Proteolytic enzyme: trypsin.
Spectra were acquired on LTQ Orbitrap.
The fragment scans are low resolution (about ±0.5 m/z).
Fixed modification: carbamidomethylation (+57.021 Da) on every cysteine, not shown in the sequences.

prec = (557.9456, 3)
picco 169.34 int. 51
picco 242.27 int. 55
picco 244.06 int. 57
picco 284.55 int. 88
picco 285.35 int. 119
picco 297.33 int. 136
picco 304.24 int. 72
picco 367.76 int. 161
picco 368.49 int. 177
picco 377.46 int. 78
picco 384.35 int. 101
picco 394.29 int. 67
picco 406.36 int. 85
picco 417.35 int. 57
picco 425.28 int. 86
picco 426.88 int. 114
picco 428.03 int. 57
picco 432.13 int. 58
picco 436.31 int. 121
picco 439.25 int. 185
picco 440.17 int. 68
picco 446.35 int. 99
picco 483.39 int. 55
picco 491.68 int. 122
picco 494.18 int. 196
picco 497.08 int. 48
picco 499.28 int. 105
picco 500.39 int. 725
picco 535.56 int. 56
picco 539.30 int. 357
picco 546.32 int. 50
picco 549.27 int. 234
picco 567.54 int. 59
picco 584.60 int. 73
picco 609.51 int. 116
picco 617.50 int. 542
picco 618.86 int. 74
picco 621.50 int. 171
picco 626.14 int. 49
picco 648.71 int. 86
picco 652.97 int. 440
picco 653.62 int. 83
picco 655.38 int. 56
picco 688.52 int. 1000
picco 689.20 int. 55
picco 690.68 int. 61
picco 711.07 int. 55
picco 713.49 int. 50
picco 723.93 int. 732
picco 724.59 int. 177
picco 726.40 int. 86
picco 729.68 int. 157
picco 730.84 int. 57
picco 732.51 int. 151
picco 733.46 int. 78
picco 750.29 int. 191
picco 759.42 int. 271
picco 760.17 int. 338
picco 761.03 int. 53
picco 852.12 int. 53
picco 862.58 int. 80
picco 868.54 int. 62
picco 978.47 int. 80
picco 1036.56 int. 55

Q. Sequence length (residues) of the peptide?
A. It contains 18 residues.

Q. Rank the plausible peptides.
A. GPAAAALGGGPVGRES[+79.9663]PK
Probability: 99%
Close rivals: n/a

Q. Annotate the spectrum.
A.
m/z 297.33: b4
m/z 377.46: y6++
m/z 394.29: y3-NH3
m/z 439.25: b6
m/z 440.17: b6 iso1
m/z 539.30: y17+++
m/z 609.51: b8
m/z 617.50: y12++
m/z 652.97: y13++
m/z 655.38: y6-H3PO4
m/z 688.52: y14++
m/z 723.93: y15++

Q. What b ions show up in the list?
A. b4, b6 and b8.

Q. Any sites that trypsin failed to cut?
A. It contains 1, located after R14.